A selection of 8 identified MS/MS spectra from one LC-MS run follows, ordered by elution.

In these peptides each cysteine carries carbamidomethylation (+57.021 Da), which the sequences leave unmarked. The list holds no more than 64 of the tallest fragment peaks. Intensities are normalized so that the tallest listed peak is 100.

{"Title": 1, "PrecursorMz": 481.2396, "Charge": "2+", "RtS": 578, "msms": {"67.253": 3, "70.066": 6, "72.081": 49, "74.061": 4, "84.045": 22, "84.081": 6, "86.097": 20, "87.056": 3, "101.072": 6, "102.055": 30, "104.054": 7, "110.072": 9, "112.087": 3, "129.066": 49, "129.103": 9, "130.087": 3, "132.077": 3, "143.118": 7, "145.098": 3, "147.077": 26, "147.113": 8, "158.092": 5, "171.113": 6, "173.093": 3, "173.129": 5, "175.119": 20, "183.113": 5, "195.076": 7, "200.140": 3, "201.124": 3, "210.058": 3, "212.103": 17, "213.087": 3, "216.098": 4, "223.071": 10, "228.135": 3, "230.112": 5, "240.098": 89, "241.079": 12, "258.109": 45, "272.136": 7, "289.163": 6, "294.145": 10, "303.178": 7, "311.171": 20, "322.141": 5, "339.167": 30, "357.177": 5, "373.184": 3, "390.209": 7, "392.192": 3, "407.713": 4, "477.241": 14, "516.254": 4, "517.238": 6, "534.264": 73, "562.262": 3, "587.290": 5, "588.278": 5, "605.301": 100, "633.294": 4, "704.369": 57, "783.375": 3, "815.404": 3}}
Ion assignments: 175.12 y1 +R | 289.16 y2 +N | 390.21 y3 +T | 477.24 y4 +S | 534.26 y5 +G | 605.30 y6 +A | 704.37 y7 +V | 258.11 b2 +EQ | 357.18 b3 +V | 158.09 y1-17 | 272.14 y2-17 | 373.18 y3-17 | 516.25 y5-18 | 517.24 y5-17 | 587.29 y6-18 | 588.28 y6-17 | 294.15 y6-18(2+) | 815.40 y8-17 | 407.71 y8-18(2+) | 240.10 b2-18 | 241.08 b2-17 | 339.17 b3-18 | 102.06 a1 | 230.11 a2 | 129.07 int AG | 143.12 int VA-28 | 171.11 int VA | 200.14 int QV-28 | 216.10 int TN | 228.14 int QV | 72.08 immonium V | 74.06 immonium T | 84.05 immonium E-18 | 87.06 immonium N | 101.07 immonium Q | 112.09 immonium R-17
Sequences that fit:
#1 EQVAGSTNR - firm, 99%
Share of listed intensity explained: 78%
Bond coverage: 7 of 8
Source protein: Spectrin alpha chain (spc-1, Q21408)
Residues whose order the peaks leave open: E1-Q2

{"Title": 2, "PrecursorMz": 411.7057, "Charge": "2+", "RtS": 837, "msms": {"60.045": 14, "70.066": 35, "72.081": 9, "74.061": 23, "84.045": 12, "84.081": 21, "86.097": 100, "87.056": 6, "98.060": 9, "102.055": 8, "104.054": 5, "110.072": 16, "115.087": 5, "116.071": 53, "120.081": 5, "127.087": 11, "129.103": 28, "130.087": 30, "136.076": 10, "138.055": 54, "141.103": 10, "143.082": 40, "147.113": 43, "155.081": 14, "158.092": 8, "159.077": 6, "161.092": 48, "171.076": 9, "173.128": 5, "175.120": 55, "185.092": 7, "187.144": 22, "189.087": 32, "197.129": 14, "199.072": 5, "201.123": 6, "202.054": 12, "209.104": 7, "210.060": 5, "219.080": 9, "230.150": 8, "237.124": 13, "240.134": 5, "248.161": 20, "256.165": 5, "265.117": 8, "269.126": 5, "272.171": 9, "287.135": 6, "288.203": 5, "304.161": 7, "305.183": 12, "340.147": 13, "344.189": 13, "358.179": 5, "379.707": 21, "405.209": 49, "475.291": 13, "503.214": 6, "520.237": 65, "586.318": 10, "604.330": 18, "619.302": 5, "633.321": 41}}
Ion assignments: 147.11 y1 +K | 248.16 y2 +T | 305.18 y3 +G | 475.29 y5 +GL | 604.33 y6 +E | 219.08 b2 +AM[Oxidation] | 129.10 y1-18 | 130.09 y1-17 | 230.15 y2-18 | 201.12 y4-17(2+) | 586.32 y6-18 | 155.08 b2-64 | 379.71 prec-64(2+) | 74.06 immonium T | 84.05 immonium E-18 | 84.08 immonium K-17 | 86.10 immonium L/I | 102.06 immonium E | 104.05 immonium M
Sequences that fit:
#1 AM[Oxidation]EGLGTK - firm, 99%
Share of listed intensity explained: 34%
Bond coverage: 5 of 7
Source protein: Annexin (nex-2, Q27512)
Residues whose order the peaks leave open: A1-M2, G4-L5

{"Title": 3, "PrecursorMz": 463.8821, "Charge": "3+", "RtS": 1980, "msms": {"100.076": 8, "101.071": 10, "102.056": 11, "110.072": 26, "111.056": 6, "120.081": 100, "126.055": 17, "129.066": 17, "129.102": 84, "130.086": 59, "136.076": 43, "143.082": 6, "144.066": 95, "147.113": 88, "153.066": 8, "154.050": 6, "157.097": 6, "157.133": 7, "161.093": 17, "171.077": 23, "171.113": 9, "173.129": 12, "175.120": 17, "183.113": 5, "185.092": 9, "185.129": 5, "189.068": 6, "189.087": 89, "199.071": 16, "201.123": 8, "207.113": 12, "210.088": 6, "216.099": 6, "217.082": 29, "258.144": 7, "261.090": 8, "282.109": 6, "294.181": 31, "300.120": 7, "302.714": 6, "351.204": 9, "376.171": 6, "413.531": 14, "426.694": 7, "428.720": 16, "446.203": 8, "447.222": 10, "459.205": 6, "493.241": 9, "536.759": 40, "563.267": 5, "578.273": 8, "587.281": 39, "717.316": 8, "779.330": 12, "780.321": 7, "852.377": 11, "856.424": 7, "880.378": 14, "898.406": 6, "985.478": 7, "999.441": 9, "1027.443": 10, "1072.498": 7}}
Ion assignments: 147.11 y1 +K | 294.18 y2 +F | 856.42 y6 | 428.72 y6(2+) | 985.48 y7 +E | 493.24 y7(2+) | 1072.50 y8 +S | 536.76 y8(2+) | 587.28 y9(2+) +T | 217.08 b2 +DT | 129.10 y1-18 | 130.09 y1-17 | 578.27 y9-18(2+) | 199.07 b2-18 | 300.12 b3-18 | 189.09 a2 | 102.06 immonium E | 120.08 immonium F | 136.08 immonium Y
Sequences that fit:
#1 DTTSENREYFK - firm, 99%
Share of listed intensity explained: 57%
Bond coverage: 6 of 10
Residues whose order the peaks leave open: D1-T2, N6-Y9

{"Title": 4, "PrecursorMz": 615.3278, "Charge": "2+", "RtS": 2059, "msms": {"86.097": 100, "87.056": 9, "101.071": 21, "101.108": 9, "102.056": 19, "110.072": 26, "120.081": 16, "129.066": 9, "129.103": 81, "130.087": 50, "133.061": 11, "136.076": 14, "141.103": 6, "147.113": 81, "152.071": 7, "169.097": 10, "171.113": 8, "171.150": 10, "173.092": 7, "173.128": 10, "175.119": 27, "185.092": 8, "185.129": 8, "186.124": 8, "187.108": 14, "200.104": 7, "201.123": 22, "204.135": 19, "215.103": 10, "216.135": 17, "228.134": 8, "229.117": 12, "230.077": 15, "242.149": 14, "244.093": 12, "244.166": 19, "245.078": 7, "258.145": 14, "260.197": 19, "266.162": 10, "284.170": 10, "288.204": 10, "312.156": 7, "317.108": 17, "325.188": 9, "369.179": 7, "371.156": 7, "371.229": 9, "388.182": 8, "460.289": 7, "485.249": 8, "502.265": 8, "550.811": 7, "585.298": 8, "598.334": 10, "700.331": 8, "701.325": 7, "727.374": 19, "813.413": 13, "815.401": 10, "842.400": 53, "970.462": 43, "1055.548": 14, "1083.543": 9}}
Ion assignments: 147.11 y1 +K | 260.20 y2 +I | 550.81 y9(2+) | 485.25 b4 | 598.33 b5 +L | 727.37 b6 +E | 842.40 b7 +D | 970.46 b8 +Q | 1083.54 b9 +I | 129.10 y1-18 | 130.09 y1-17 | 371.23 y3-17 | 102.06 a1 | 1055.55 a9 | 86.10 immonium L/I | 101.07 immonium Q | 101.11 immonium K
Sequences that fit:
#1 ERAQLEDQIK - firm, 99%
Share of listed intensity explained: 51%
Bond coverage: 7 of 9
Source protein: Intermediate filament protein ifa-4 (ifa-4, P90900)
Residues whose order the peaks leave open: R2-Q4

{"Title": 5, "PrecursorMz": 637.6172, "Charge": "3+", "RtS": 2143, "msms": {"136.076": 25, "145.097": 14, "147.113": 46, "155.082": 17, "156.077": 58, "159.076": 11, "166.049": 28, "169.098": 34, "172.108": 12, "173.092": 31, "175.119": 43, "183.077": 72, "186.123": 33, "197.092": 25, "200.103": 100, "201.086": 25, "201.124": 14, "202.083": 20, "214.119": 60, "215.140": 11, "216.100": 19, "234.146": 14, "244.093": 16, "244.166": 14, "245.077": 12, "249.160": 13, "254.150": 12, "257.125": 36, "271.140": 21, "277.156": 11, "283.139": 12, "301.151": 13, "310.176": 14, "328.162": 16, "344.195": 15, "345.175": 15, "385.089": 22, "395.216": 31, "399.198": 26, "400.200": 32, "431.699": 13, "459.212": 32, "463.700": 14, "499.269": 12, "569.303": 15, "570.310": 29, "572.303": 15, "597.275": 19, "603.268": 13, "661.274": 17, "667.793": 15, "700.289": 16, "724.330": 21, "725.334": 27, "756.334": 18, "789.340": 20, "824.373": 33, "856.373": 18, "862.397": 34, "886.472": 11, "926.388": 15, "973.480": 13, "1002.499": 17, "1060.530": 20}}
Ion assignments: 175.12 y1 +R | 459.21 y3 +HM[Oxidation] | 661.27 y5 +SD | 789.34 y6 +Q | 926.39 y7 +H | 463.70 y7(2+) | 756.33 y12(2+) | 856.37 y14(2+) +AE | 200.10 b2 +AQ | 271.14 b3 +A | 395.22 y3-64 | 597.28 y5-64 | 725.33 y6-64 | 862.40 y7-64 | 431.70 y7-64(2+) | 724.33 y12-64(2+) | 824.37 y14-64(2+) | 183.08 b2-17 | 172.11 a2
Sequences that fit:
#1 AQAEIEDEVHQSDHM[Oxidation]R - firm, 99%
Share of listed intensity explained: 37%
Bond coverage: 8 of 15
Source protein: sphinganine-1-phosphate aldolase (spl-3, Q966E7)
Residues whose order the peaks leave open: A1-Q2, I5-V9, S12-D13, H14-M15

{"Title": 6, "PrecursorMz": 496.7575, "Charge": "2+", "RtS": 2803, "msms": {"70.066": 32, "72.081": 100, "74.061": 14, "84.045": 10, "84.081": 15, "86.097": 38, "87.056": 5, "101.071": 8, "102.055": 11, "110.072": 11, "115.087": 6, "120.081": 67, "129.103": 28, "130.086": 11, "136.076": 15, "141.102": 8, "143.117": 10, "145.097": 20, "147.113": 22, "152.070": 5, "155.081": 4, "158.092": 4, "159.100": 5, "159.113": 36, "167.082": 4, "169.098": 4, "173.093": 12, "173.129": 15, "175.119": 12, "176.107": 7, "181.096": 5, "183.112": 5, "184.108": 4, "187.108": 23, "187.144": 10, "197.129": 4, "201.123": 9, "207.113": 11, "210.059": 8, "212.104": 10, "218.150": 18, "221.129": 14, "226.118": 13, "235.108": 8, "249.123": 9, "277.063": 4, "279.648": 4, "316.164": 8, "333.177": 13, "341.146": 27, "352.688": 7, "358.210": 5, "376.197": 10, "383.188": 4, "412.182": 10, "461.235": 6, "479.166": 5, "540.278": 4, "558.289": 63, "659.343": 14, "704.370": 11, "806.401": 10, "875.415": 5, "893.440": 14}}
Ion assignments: 147.11 y1 +K | 218.15 y2 +A | 333.18 y3 +D | 461.24 y4 +Q | 558.29 y5 +P | 279.65 y5(2+) | 659.34 y6 +T | 806.40 y7 +F | 893.44 y8 +S | 187.11 b2 +VS | 129.10 y1-18 | 130.09 y1-17 | 201.12 y2-17 | 540.28 y5-18 | 169.10 b2-18 | 316.16 b3-18 | 159.11 a2 | 207.11 int SF-28 | 221.13 int FT-28 | 226.12 int PQ | 235.11 int SF | 249.12 int FT | 341.15 int PQD | 412.18 int PQDA | 70.07 immonium P | 72.08 immonium V | 74.06 immonium T | 84.05 immonium Q-17 | 84.08 immonium K-17 | 101.07 immonium Q | 120.08 immonium F
Sequences that fit:
#1 VSFTPQDAK - firm, 99%
Share of listed intensity explained: 68%
Bond coverage: 8 of 8
Source protein: Calponin-homology (CH) domain-containing protein (fln-2, D0VWL6)
Residues whose order the peaks leave open: none

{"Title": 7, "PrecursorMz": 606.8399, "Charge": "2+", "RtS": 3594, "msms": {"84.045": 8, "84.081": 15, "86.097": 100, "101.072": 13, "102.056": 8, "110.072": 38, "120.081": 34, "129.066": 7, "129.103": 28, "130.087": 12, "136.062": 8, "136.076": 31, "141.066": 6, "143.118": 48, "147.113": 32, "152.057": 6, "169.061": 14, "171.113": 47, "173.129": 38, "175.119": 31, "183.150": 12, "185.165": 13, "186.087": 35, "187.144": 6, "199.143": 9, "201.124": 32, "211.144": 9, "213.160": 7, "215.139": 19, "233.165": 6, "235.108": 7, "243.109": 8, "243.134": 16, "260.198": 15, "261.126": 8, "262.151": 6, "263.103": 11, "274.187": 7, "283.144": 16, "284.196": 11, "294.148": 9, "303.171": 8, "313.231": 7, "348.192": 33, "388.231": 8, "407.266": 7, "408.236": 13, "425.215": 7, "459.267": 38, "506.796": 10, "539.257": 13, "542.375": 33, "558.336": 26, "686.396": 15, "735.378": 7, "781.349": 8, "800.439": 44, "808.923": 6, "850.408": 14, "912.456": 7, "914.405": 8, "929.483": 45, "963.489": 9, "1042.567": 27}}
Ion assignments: 175.12 y1 +R | 274.19 y2 +V | 388.23 y3 +N | 459.27 y4 +A | 558.34 y5 +V | 686.40 y6 +Q | 800.44 y7 +N | 929.48 y8 +E | 1042.57 y9 +I | 171.11 b2 +AV | 284.20 b3 +I | 912.46 y8-17 | 143.12 a2 | 84.05 immonium E-18 | 86.10 immonium L/I | 101.07 immonium Q | 102.06 immonium E
Sequences that fit:
#1 AVIENQVANVR - firm, 99%
Share of listed intensity explained: 41%
Bond coverage: 9 of 10
Residues whose order the peaks leave open: A1-V2

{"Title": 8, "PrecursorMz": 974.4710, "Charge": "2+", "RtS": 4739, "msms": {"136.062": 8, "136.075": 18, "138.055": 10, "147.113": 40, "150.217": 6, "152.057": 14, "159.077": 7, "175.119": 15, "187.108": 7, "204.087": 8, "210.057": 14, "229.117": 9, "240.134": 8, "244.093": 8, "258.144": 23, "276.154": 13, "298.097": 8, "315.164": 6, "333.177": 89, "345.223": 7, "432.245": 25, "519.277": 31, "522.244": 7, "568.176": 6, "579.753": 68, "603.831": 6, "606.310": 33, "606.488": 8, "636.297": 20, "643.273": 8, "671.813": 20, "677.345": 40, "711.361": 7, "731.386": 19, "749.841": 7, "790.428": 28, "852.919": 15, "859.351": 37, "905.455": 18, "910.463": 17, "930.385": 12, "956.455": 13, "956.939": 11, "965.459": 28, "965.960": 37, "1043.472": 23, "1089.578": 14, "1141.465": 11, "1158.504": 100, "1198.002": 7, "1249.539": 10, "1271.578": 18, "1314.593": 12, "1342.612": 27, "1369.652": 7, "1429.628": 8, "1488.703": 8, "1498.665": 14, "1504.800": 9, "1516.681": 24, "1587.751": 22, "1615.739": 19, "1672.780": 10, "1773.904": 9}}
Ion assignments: 147.11 y1 +K | 276.15 y2 +E | 333.18 y3 +G | 432.25 y4 +V | 519.28 y5 +S | 606.31 y6 +S | 677.35 y7 +A | 790.43 y8 +I | 905.46 y9 +D | 1089.58 y11 +AI | 731.39 y14(2+) +RTD | 852.92 y16(2+) +QD | 244.09 b2 +NE | 643.27 b5 +QDR | 859.35 b7 +TD | 930.39 b8 +A | 1043.47 b9 +I | 522.24 b9(2+) | 1158.50 b10 +D | 579.75 b10(2+) | 1271.58 b11 +I | 636.30 b11(2+) | 1342.61 b12 +A | 671.81 b12(2+) | 1429.63 b13 +S | 1516.68 b14 +S | 1615.74 b15 +V | 1672.78 b16 +G | 258.14 y2-18 | 315.16 y3-18 | 1141.47 b10-17 | 1498.67 b14-18 | 749.84 b14-18(2+) | 1587.75 a15 | 965.46 prec-18(2+) | 965.96 prec-17(2+) | 159.08 int AS | 187.11 int SV | 229.12 int ID
Sequences that fit:
#1 NEQDRTDAIDIASSVGEK - firm, 99%
Share of listed intensity explained: 79%
Bond coverage: 14 of 17
Source protein: Nuclear anchorage protein 1 (anc-1, Q9N4M4)
Residues whose order the peaks leave open: N1-E2, Q3-D4, T6-D7

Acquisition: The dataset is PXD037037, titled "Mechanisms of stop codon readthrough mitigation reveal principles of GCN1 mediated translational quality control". The study's record names Caenorhabditis elegans and Homo sapiens. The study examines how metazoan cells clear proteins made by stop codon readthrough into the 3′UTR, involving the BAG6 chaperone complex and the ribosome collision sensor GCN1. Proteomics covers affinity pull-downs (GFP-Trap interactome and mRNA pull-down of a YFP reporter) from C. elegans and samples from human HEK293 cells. Cleaved with trypsin. Acquisition details: instrument Q Exactive HF, fragmentation HCD.